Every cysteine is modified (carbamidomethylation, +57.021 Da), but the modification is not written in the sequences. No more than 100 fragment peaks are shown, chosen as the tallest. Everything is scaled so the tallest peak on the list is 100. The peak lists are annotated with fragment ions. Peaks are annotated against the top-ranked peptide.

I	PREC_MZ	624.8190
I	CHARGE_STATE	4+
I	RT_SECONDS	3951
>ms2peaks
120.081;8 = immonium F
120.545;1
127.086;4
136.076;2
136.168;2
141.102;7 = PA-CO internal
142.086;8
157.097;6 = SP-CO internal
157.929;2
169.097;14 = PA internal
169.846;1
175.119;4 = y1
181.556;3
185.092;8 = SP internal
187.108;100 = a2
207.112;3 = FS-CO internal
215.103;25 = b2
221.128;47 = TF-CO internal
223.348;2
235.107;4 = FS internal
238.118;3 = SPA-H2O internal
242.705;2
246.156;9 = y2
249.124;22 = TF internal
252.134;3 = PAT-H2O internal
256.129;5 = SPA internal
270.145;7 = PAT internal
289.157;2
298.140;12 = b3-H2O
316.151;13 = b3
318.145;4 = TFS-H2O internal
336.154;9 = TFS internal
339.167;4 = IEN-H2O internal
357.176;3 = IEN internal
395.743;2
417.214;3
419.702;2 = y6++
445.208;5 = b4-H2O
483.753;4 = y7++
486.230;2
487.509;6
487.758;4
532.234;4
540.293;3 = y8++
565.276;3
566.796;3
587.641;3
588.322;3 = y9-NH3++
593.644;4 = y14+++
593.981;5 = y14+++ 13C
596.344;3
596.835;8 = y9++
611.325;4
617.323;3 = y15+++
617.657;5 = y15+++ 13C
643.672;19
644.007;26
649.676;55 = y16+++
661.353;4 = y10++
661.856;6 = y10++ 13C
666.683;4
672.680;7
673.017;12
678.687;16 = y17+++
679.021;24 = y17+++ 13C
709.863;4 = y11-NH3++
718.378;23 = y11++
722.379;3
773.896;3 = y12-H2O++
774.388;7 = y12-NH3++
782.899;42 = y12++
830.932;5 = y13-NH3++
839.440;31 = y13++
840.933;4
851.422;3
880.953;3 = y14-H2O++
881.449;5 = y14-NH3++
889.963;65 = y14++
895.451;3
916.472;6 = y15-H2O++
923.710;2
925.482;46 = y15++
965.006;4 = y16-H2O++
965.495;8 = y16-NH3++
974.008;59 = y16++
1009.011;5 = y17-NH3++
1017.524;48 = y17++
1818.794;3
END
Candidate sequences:
#1 DVTFSPATIENELIKFCREAR (very strong)
Formula: C109H174N30O35S
Calculated monoisotopic mass: 2495.2479 Da
Mass error: -0.4 ppm
Explained intensity: 85%
Bonds covered: 16 of 20
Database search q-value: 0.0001
Protein: Mesencephalic astrocyte-derived neurotrophic factor (MANF, P55145)
Neutral mass: 2495.247 Da
Order taken from the database: D1-V2, F16-E19

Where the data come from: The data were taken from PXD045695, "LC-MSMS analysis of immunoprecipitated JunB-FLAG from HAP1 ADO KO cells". Sample source (organism): Homo sapiens. Conditions of this sample: strain: HAP1; material: cells; genotype: ADO knockout, transfected with JUNB-FLAG plasmid; health: chronic myelogenous leukemia derived cell line; treatment: non-targeting control siRNA; dose: 25 nM siRNA; medium: IMDM; extract: JUNB-FLAG immunoprecipitation (Flag-Trap), Arg-C digest. For these measurements the instrument was Orbitrap Eclipse and fragmentation was done by HCD.